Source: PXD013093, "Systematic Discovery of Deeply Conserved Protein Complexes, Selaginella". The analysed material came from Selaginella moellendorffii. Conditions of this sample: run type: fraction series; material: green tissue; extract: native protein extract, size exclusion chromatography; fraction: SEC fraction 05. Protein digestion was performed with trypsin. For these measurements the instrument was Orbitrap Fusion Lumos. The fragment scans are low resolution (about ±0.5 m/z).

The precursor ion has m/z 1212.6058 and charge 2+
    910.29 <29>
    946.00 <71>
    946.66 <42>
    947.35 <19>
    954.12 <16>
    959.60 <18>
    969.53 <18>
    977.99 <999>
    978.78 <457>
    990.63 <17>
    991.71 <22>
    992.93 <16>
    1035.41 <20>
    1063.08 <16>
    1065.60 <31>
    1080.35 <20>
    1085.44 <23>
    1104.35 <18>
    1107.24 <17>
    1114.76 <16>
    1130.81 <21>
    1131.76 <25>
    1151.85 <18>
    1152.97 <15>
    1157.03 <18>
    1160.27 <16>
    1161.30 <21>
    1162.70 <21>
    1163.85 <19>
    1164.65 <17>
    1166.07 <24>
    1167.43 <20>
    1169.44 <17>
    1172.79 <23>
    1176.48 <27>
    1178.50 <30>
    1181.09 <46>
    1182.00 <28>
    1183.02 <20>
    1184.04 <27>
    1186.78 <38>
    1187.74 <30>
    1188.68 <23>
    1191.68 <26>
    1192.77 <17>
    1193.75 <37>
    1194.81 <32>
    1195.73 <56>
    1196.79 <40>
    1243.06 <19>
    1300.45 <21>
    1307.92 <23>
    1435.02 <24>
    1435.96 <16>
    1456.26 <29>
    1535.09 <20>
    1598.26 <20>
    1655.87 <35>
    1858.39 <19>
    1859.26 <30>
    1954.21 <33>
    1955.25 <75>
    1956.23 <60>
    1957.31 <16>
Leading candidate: SNVGLPPPEVQLQNM(ox)MEGLAQR
Confidence: 0.30
Close rivals: SNVGLPPPEVQLQNMM(ox)EGLAQR (confidence 0.30)
Positional isomers that this scan does not fully resolve.
Observed mass: 2423.197 Da
Peak annotations (best match):
    910.29 <29> "?"
    946.00 <71> "?"
    946.66 <42> "?"
    947.35 <19> "?"
    954.12 <16> "?"
    959.60 <18> "?"
    969.53 <18> "?"
    977.99 <999> "?"
    978.78 <457> "?"
    990.63 <17> "?"
    991.71 <22> "?"
    992.93 <16> "?"
    1035.41 <20> "?"
    1063.08 <16> "?"
    1065.60 <31> "y9"
    1080.35 <20> "?"
    1085.44 <23> "?"
    1104.35 <18> "?"
    1107.24 <17> "?"
    1114.76 <16> "?"
    1130.81 <21> "?"
    1131.76 <25> "?"
    1151.85 <18> "?"
    1152.97 <15> "?"
    1157.03 <18> "?"
    1160.27 <16> "?"
    1161.30 <21> "?"
    1162.70 <21> "?"
    1163.85 <19> "?"
    1164.65 <17> "?"
    1166.07 <24> "?"
    1167.43 <20> "?"
    1169.44 <17> "?"
    1172.79 <23> "?"
    1176.48 <27> "?"
    1178.50 <30> "?"
    1181.09 <46> "?"
    1182.00 <28> "?"
    1183.02 <20> "?"
    1184.04 <27> "?"
    1186.78 <38> "?"
    1187.74 <30> "?"
    1188.68 <23> "?"
    1191.68 <26> "?"
    1192.77 <17> "?"
    1193.75 <37> "y10"
    1194.81 <32> "y10 13C"
    1195.73 <56> "?"
    1196.79 <40> "?"
    1243.06 <19> "?"
    1300.45 <21> "?"
    1307.92 <23> "?"
    1435.02 <24> "y12"
    1435.96 <16> "y12 13C"
    1456.26 <29> "?"
    1535.09 <20> "?"
    1598.26 <20> "?"
    1655.87 <35> "?"
    1858.39 <19> "?"
    1859.26 <30> "?"
    1954.21 <33> "y17"
    1955.25 <75> "?"
    1956.23 <60> "?"
    1957.31 <16> "?"